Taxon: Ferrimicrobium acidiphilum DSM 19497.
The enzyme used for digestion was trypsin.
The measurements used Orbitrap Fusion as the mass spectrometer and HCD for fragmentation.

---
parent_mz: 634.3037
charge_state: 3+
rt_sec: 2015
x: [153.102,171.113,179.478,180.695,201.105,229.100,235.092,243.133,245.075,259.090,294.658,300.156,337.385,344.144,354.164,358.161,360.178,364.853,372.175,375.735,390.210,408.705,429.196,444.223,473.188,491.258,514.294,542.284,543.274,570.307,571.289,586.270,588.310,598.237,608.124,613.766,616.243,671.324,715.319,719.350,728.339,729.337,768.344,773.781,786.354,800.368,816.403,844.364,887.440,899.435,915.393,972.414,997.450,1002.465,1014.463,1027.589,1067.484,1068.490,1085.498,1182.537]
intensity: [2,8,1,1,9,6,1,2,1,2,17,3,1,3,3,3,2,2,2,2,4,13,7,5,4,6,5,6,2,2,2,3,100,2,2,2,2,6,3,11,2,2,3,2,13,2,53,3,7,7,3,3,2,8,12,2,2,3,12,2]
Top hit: AVEELEDLDAPMPTSQR (99%)
Modifications: none | Molecular formula: C79H129N21O31S | Calculated mass: 1899.8884 Da | Error: +0.5 ppm | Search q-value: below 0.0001 | Protein match: Glutamate decarboxylase (gadB, A0A0D8FW59) | Location: 444-460 | Protein's organism: Ferrimicrobium acidiphilum | Measured neutral mass: 1899.889 Da | Stretches of unproven order: A1-V2, S15-R17
Assignments:
390.210 y3
491.258 y4
588.310 y5
294.658 y5++
719.350 y6
360.178 y6++
816.403 y7
408.705 y7++
887.440 y8
444.223 y8++
1002.465 y9
171.113 b2
300.156 b3
429.196 b4
542.284 b5
671.324 b6
786.354 b7
899.435 b8
1014.463 b9
1085.498 b10
728.339 y13-NH3++
153.102 b2-H2O
768.344 b7-H2O
1067.484 b10-H2O
201.105 internal-PM-CO
229.100 internal-PM
243.133 internal-EL
245.075 internal-ED
259.090 internal-EE
344.144 internal-DLD
354.164 internal-EEL-H2O
358.161 internal-VEE
372.175 internal-EEL
473.188 internal-EDLD